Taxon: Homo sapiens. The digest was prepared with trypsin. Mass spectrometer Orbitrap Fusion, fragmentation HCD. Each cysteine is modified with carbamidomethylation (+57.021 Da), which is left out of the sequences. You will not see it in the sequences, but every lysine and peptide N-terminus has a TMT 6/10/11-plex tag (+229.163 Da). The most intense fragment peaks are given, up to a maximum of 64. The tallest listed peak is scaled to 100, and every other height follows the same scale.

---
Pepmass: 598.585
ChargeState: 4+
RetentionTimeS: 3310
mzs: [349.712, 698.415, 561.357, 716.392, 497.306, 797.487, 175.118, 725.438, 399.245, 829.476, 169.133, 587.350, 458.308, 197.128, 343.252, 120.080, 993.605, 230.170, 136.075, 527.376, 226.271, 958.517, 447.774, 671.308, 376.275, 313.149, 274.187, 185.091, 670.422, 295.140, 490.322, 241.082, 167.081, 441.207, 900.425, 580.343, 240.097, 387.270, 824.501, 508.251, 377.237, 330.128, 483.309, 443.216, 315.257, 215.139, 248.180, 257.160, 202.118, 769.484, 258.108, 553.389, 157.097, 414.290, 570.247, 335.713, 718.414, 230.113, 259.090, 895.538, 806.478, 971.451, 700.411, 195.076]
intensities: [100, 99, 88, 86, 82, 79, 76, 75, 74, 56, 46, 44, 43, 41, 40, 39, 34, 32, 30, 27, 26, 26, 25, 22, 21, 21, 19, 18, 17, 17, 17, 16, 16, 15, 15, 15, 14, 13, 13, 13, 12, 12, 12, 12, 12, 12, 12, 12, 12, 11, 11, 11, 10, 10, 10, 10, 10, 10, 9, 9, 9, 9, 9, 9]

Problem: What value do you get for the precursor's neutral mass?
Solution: 2390.311 Da, obtained as 4 × (m/z − 1.00728).

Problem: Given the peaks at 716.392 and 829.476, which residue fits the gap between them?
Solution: gap=113.084; residue=leucine or isoleucine (L/I); residue mass=113.084

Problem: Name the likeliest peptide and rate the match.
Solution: FIAHVPVPSQQEIEEALVR
Certainty: secure

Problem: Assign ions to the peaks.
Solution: 120.080 -> imm F, 157.097 -> int PS-28, 167.081 -> int PS-18, 169.133 -> int VP-28, 175.118 -> y1, 185.091 -> int PS, 197.128 -> int VP, 230.113 -> int QE-28, 230.170 -> whole tag, 240.097 -> int QE-18, 241.082 -> int EE-18, 257.160 -> y2-17, 258.108 -> int QE, 259.090 -> int EE, 274.187 -> y2, 295.140 -> int PSQ-18, 313.149 -> int PSQ, 330.128 -> int EEA, 349.712 -> b4(2+), 377.237 -> b1, 387.270 -> y3, 399.245 -> b5(2+), 441.207 -> int PSQQ, 443.216 -> int IEEA, 447.774 -> b6(2+), 458.308 -> y4, 490.322 -> b2, 497.306 -> b7(2+), 561.357 -> b3, 570.247 -> int PSQQE, 580.343 -> b9-18(2+), 587.350 -> y5, 670.422 -> a4, 698.415 -> b4, 716.392 -> y6, 797.487 -> b5, 829.476 -> y7, 958.517 -> y8, 993.605 -> b7

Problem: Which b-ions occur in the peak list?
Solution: b1, b2, b3, b4, b5, b6 and b7.